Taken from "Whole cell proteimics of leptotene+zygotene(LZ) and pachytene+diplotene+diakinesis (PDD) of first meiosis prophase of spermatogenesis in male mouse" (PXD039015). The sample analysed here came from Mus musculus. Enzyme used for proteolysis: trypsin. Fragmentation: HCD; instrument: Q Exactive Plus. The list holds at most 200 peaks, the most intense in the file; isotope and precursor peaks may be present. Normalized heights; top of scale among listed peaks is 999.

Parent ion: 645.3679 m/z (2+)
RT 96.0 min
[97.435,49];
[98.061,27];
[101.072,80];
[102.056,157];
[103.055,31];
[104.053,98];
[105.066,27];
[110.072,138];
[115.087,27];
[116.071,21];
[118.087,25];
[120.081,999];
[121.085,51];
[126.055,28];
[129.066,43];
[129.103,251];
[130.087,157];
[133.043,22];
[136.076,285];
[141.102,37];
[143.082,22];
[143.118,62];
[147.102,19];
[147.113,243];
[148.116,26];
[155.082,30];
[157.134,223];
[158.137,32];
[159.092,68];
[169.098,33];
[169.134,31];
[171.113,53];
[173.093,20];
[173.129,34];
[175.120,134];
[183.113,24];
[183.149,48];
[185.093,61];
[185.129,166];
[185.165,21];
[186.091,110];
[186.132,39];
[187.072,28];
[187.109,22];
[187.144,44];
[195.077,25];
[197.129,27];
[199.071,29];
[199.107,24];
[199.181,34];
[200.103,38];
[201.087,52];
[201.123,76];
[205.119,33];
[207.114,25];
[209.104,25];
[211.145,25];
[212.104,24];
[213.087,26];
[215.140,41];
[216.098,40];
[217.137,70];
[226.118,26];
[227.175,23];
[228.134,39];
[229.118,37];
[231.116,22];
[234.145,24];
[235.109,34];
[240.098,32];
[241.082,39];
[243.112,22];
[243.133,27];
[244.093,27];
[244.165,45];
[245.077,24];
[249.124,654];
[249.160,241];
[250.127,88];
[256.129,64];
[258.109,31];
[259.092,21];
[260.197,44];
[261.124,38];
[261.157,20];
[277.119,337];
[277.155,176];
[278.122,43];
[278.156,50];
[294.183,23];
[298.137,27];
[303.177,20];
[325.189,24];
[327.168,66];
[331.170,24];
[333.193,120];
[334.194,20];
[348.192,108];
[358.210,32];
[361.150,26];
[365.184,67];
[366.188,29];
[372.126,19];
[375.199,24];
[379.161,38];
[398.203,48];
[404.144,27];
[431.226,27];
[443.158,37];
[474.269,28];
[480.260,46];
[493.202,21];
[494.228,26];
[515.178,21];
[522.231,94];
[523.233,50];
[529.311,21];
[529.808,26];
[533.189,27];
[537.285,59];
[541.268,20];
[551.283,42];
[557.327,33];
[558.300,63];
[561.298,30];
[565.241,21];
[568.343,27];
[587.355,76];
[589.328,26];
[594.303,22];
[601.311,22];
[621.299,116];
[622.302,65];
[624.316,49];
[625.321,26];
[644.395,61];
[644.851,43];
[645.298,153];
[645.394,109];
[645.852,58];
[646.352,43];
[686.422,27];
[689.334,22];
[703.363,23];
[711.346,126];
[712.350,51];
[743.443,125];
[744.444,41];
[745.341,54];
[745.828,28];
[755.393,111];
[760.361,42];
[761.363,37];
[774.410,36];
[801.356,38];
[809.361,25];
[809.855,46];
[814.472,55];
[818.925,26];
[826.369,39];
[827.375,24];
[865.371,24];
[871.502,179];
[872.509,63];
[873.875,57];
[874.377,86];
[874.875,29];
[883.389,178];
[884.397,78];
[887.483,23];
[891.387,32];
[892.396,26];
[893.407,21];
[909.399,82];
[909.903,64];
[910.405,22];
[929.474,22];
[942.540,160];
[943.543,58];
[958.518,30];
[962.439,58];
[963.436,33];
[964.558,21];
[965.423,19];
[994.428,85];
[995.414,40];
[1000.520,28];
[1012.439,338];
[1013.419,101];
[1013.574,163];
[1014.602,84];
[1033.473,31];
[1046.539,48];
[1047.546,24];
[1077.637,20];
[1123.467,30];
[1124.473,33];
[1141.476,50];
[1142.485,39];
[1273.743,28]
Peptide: LYAAGAGVLVAER, 99%
Theoretical neutral mass: 1288.7139 Da; Precursor error: +5.7 ppm; Matched intensity: 17%; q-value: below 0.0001; Protein match: NF-kappa-B inhibitor beta (Nfkbib, Q60778); Position in protein: 113-125; Protein's organism: Mus musculus; Order not shown by the fragments: L1-Y2, A11-E12
Interpreted peaks: 102.056 = imm E, 136.076 = imm Y, 175.120 = y1, 249.160 = a2, 277.155 = b2, 278.156 = b2 iso1, 348.192 = b3, 375.199 = y3, 474.269 = y4, 587.355 = y5, 686.422 = y6, 743.443 = y7, 744.444 = y7 iso1, 814.472 = y8, 871.502 = y9, 872.509 = y9 iso1, 942.540 = y10, 943.543 = y10 iso1, 1013.574 = y11